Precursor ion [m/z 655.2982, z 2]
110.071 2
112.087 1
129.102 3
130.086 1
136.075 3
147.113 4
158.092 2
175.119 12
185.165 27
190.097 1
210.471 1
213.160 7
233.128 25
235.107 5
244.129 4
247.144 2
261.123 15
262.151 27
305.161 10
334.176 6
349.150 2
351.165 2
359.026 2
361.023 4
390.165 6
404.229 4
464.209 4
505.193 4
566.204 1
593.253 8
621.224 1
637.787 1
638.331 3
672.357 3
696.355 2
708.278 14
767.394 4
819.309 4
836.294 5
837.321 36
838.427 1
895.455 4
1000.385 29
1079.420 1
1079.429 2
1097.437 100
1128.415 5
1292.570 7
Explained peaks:
175.12 y1
262.15 y2
464.21 y4
593.25 y5
708.28 y6
837.32 y7
1000.39 y8
1097.44 y9
213.16 b2
158.09 y1-NH3
819.31 y7-H2O
1079.43 y9-H2O
185.17 a2
233.13 internal-PY-CO
261.12 internal-PY
390.17 internal-PYE
505.19 internal-PYED
112.09 immonium R-NH3
136.08 immonium Y
Call: VIPYEDESDSR
Est. probability: 0.99
PTMs: none
Error: -1.2 ppm
Matched intensity: 78%
Bond coverage: 8 of 10
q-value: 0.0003
From protein: Uncharacterized protein (NVIE_005330, A0A060HDC1)

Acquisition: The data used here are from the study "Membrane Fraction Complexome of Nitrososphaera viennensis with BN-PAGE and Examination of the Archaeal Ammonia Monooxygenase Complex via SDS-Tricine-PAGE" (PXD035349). Derived from Nitrososphaera viennensis EN76. Sample details: strain: EN76; material: membrane fraction; medium: freshwater medium with ammonium chloride and pyruvate; setting: continuous bioreactor culture; extract: n-dodecyl-beta-D-maltoside solubilised membrane proteins, gel bands. Digestion of the proteins employed trypsin. Which instrument? Q Exactive HF. Where isotope peaks gave a fragment's charge, it was converted to its singly charged m/z.